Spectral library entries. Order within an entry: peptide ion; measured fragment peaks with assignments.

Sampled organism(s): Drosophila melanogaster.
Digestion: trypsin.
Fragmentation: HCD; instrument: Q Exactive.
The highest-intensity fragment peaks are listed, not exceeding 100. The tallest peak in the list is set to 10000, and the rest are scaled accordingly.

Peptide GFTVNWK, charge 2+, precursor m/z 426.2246
60.045,125
60.056,189
69.034,346
70.066,506
72.081,790 "imm V"
74.061,1775 "imm T"
84.045,657
84.081,1348 "imm K-NH3"
86.097,973
87.056,294 "imm N"
101.071,205
104.053,177
113.071,134
116.071,100
120.081,10000 "imm F"
126.092,276
129.102,1002 "y(1)-H2O"
130.065,493
130.086,591 "y(1)-NH3"
136.076,183
147.113,856 "y(1)"
150.055,216
151.063,378
155.118,405
157.097,1155
158.060,108
158.092,148
159.091,1176 "imm W"
167.081,100
170.060,217
173.128,1159 "int(TV-CO)"
174.055,101
175.119,967
176.106,117
177.102,8877 "a(2)"
183.113,315 "int(TV-H2O)"
185.071,120
185.092,152
201.123,640 "int(TV)"
203.121,142
205.098,1224 "b(2)"
213.066,117
214.053,256
214.118,312 "int(VN)"
229.100,142
231.115,110
241.132,217
249.090,149
269.128,665
271.176,126
273.134,1096 "int(NW-CO)"
278.665,147
283.118,135
284.102,136
288.139,330
288.171,243
288.202,923
292.662,210
297.155,123 "int(TVN-H2O)"
298.155,171
301.129,626 "int(NW)"
306.144,238 "b(3)"
312.173,158
315.166,1207 "int(TVN)"
325.149,142
333.192,1714 "y(2)"
359.208,391
372.213,113
385.185,111
388.707,220 "y(6)-H2O 2+"
401.286,652
402.211,155
412.197,119
417.218,307 "parent-H2O 2+"
430.208,539 "y(3)-NH3"
431.206,116
447.235,1796 "y(3)"
473.250,190
486.301,293
501.244,213 "b(5)-H2O"
546.305,738 "y(4)"
584.318,111
601.341,213
603.356,186
647.350,888 "y(5)"
649.349,124
657.329,167
Reliability: high

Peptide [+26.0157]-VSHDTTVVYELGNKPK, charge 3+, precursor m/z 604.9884
126.091,680 "b(1)"
129.102,5269 "y(1)-H2O"
130.086,1083 "y(1)-NH3"
136.076,10000 "imm Y"
147.112,1505 "y(1)"
155.117,1881
173.128,957 "int(TV-CO)"
175.119,2007
182.128,2800
183.113,4790 "int(TV-H2O)"
185.128,974 "a(2)"
187.144,785
200.139,4795
201.123,1212 "int(TV)"
203.120,1766
210.123,1653
215.139,1091
226.118,2128
226.154,1107 "y(2)-H2O"
228.134,2050
229.118,1083
230.079,1209
235.143,1154 "y(4)-NH3 2+"
243.144,1200 "int(NK)"
244.165,2908 "y(2)"
253.092,1881 "int(HD)"
263.138,583 "int(VY)"
265.116,1874 "int(YE-CO)"
270.119,748
282.157,911
283.139,2778
284.171,1353
285.155,958 "int(LGN)"
288.196,1508
293.111,2491 "int(YE)"
300.165,882 "int(GNK)"
303.213,851
316.146,743
325.150,1315 "b(6)-H2O 2+"
328.707,665 "y(6) 2+"
329.148,637
332.171,1238 "b(3)-H2O"
334.154,669 "b(6) 2+"
343.160,846
345.223,960
350.184,1059 "b(3)"
372.260,1276 "y(3)"
396.223,581
413.250,990 "int(LGNK)"
423.191,1460
460.246,1146
464.737,716
465.206,2496 "b(4)"
474.760,934 "y(8) 2+"
507.254,609
524.233,2864
525.243,760
543.324,6709 "y(5)"
548.246,1039 "b(5)-H2O"
552.277,891
562.798,2339
566.257,2839 "b(5)"
573.324,609
577.293,626
594.797,2788
606.816,786
623.281,1265
631.282,3687
637.324,1071
649.293,7573 "b(6)-H2O"
656.408,7471 "y(6)"
665.358,695
667.302,5396 "b(6)"
687.363,1799
698.363,2240
722.348,692
736.362,1617
738.379,757 "a(7)"
748.359,7891 "b(7)-H2O"
750.375,1586
751.360,2219
766.372,5068 "b(7)"
767.364,1840
785.461,3767 "y(7)"
786.455,1812
802.396,1857
819.401,650
829.406,1600
847.430,652 "b(8)-H2O"
849.355,692
865.438,4404 "b(8)"
866.393,3181
867.423,878
915.482,2620
931.473,850
948.515,4688 "y(8)"
979.474,3784
1029.520,756
1047.588,1151 "y(9)"
1157.549,767 "b(10)"
Reliability: high

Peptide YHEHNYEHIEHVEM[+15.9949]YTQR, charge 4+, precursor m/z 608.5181
167.055,418
171.076,478
175.118,873 "y(1)"
187.107,395
187.144,521
201.123,511
209.139,828
220.108,1052
221.084,2183
221.104,902
223.155,840
225.043,2102
227.022,395
228.112,502
237.134,4634
239.094,3169
241.093,354
249.098,983
251.149,1172
267.108,1516
273.135,925 "a(2)"
281.051,464
284.102,1031
285.009,1320
295.103,632
299.061,3142
301.129,3362 "b(2)"
303.177,547 "y(2)"
341.141,880 "b(5) 2+"
344.977,369
345.224,989
350.217,1498
355.069,10000
362.179,607
373.081,609
381.150,470
397.255,704
404.221,894 "y(3)"
408.677,526
415.035,964
418.994,558
430.169,948 "b(3)"
459.267,1232
479.252,767
517.247,361
518.271,351
541.720,376
544.215,531
551.755,558
552.005,412
555.721,912 "b(8) 2+"
559.314,1044
559.807,1383
567.294,1580 "y(4)"
568.507,372
572.353,746
573.257,377 "b(13) 3+"
610.323,1271
649.786,579
650.325,2046 "y(5)-CH4SO"
661.323,476 "y(10) 2+"
663.783,545
676.784,674 "b(10) 2+"
681.277,858 "b(5)"
683.976,395
697.841,468 "y(11)-CH4SO 2+"
698.349,610 "y(11)-CH4SO 2+ M+1"
705.348,401
714.317,862 "y(5)"
721.364,780
722.358,433
729.845,357 "y(11) 2+"
731.328,510
731.820,544
735.346,382
738.425,718
739.420,580
745.314,1129 "b(11) 2+"
753.860,347
761.359,692
779.368,2418 "y(6)-CH4SO"
810.310,359
821.421,363
843.365,1257 "y(6)"
844.357,1012
850.448,413
867.466,1130
878.433,1237 "y(7)-CH4SO"
892.415,575
900.918,355
924.411,373 "y(7)-H2O"
970.443,476
973.383,569 "b(7)"
980.555,2300
981.546,2627
1015.504,762
1110.437,348 "b(8)"
1144.526,917
1190.520,363 "y(9)-H2O"
1352.568,537 "b(10)"
Reliability: very high